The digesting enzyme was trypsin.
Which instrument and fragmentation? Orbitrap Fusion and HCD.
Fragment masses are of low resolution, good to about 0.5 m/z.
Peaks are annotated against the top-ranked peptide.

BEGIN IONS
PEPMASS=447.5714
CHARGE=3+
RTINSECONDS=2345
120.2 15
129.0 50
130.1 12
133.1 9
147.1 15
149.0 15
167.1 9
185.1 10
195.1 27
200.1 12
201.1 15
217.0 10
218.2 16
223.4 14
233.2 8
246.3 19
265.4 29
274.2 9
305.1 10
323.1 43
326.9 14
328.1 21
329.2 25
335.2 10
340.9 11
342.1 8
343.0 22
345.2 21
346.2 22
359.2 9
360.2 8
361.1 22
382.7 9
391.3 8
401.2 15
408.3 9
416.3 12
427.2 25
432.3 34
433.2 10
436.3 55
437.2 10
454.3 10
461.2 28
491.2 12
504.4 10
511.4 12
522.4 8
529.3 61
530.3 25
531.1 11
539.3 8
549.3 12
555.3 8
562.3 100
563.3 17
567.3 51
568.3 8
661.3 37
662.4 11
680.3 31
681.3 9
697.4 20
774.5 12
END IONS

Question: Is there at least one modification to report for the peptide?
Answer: Negative.

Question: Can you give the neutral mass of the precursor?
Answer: Taking the proton mass 1.00728 off the m/z and then multiplying by 3 gives 1339.692 Da.

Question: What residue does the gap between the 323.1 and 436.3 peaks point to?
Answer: Difference 113.2, in line with leucine or isoleucine (L/I) (residue mass 113.1).

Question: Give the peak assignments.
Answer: y1 +K = 147.1 | y2 +A = 218.2 | y3 +Q = 346.2 | y4 +D = 461.2 | y5 +T = 562.3 | y6 +V = 661.3 | y7 +L = 774.5 | b2 +GH = 195.1 | b3 +Q = 323.1 | b4 +L = 436.3 | b5 +M = 567.3 | b6 +L = 680.3 | b6^2 = 340.9 | y1-H2O = 129.0 | y2-H2O = 200.1 | y2-NH3 = 201.1 | y3-NH3 = 329.2 | b3-H2O = 305.1 | b5-H2O = 549.3 | a2 = 167.1 | a5 = 539.3 | b4+i = 437.2 | y5+i = 563.3 | b5+i = 568.3 | b6+i = 681.3

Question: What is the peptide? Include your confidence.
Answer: GHQLMLVTDQAK (very high)

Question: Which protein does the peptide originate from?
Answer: DNA gyrase subunit A (gyrA, A0ABU5LQP7, Sphingomonas sanguinis), residues 831 to 842; it is shared, with other genes numbering 1.

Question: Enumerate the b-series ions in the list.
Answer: b2, b3, b4, b5 and b6.